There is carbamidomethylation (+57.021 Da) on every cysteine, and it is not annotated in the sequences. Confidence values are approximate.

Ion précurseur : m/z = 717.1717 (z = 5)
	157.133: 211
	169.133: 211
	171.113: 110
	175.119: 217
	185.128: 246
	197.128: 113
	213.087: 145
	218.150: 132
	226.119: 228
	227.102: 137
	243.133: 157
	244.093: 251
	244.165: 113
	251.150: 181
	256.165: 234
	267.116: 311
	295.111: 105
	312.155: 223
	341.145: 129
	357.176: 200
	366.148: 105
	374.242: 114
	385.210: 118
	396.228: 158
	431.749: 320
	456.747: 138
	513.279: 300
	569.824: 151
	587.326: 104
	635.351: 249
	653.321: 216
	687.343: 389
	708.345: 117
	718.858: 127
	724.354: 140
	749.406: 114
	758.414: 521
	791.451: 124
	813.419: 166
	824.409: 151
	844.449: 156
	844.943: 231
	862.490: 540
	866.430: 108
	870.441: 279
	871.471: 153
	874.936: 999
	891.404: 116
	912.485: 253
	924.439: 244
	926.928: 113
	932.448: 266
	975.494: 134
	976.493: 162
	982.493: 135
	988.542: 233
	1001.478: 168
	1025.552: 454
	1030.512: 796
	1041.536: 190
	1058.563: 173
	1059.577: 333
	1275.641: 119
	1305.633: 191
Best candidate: IGPRPQAAAYLAALEPVDPTTRHDEPQAQELAR
Posterior probability: 0.90
Mods: none
Formula: C156H249N47O50
Calculated mass: 3580.8386 Da
Mass error: -4.6 ppm
Intensity explained: 56%
Cleavages seen: 11 of 32
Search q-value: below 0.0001
Taxon: Ruegeria pomeroyi
Peak labels:
mz,ion
157.133,int LA-CO
169.133,int PV-CO
171.113,b2
175.119,y1
185.128,int LA
197.128,int PV
213.087,int DP
226.119,int PQ
227.102,int EP
243.133,int LE
256.165,int LAA
312.155,int PVD
385.210,int AALE
396.228,b8 2+
431.749,b9 2+
456.747,y8 2+
513.279,b10 2+
569.824,b11 2+
687.343,y18 3+
708.345,int PTTRHD
791.451,b8
862.490,b9
866.430,y15-NH3 2+
874.936,y15 2+
912.485,y8
932.448,y16 2+
1025.552,b10
1030.512,y18 2+
1041.536,y9
1058.563,b21-NH3 2+
Probable second peptide in the scan: LHVGLDPDQLDALGQAQGVAK [z=3] - y2 218.150, b2 251.150, y4 374.242, b6 635.351, y8 758.414, b9 975.494

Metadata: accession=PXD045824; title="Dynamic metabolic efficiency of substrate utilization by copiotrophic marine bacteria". The study covers Alteromonas macleodii and Ruegeria pomeroyi DSS-3. The sample: strain: DSS-3; material: cells; medium: glucose + acetate. Proteins were proteolysed with trypsin. Which instrument? Orbitrap Fusion.